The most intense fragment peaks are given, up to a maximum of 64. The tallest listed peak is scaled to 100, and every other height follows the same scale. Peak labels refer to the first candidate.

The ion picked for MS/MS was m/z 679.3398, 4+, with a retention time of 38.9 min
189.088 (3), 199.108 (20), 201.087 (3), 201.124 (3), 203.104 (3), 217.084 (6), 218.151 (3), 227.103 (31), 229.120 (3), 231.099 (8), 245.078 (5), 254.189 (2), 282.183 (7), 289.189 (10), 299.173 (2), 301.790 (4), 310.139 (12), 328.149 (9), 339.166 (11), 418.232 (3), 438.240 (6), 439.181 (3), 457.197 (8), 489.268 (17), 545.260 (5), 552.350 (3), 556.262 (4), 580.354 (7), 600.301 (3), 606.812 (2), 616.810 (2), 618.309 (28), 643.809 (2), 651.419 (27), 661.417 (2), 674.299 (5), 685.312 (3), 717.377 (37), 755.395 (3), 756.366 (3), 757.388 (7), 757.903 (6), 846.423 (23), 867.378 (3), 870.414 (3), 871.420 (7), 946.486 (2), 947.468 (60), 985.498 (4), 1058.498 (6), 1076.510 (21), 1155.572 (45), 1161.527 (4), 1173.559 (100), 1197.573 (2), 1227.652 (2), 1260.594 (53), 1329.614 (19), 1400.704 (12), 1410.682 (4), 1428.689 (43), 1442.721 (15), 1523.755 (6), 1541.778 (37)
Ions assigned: y2 = 218.151; y3 = 289.189; y4 = 418.232; y5 = 489.268; y6 = 618.309; y7 = 717.377; y8 = 846.423; y9 = 947.468; y10 = 1076.510; y11 = 1173.559; b2 = 217.084; b5 = 545.260; b6 = 674.299; b10 = 1161.527; b11 = 1260.594; b13 = 1428.689; b14 = 1541.778; y2-NH3 = 201.124; y6-H2O = 600.301; y10-H2O = 1058.498; y11-H2O = 1155.572; b3-NH3 = 328.149; b13-H2O = 1410.682; b14-H2O = 1523.755; a2 = 189.088; int(PE-CO) = 199.108; int(AE) = 201.087; int(TE-CO) = 203.104; int(PE) = 227.103; int(EV) = 229.120; int(TE) = 231.099; int(PAI) = 282.183; int(PETE) = 457.197; int(PETEV) = 556.262
First choice: SEKAEEKTEEVPAIPETEVEAEAAK
P(correct): 0.99
Mods: none | Chemical formula: C115H188N28O47 | Precursor mass error: +4.4 ppm | Organism: Sordaria macrospora | Observed mass: 2713.330 Da | Order not shown by the fragments: S1-E2, K3-E5, K7-E10, P12-A13, A24-K25

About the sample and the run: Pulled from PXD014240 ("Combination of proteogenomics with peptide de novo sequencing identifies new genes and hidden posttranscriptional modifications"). The biological source of the sample is Sordaria macrospora. Sample conditions: strain: R19027 (wild type); genotype: wild type; genome: PRJNA391581; material: mycelium; time: 7 days; medium: BMM liquid medium; method: trypsin digestion, pH 8. Proteolytic enzyme: trypsin.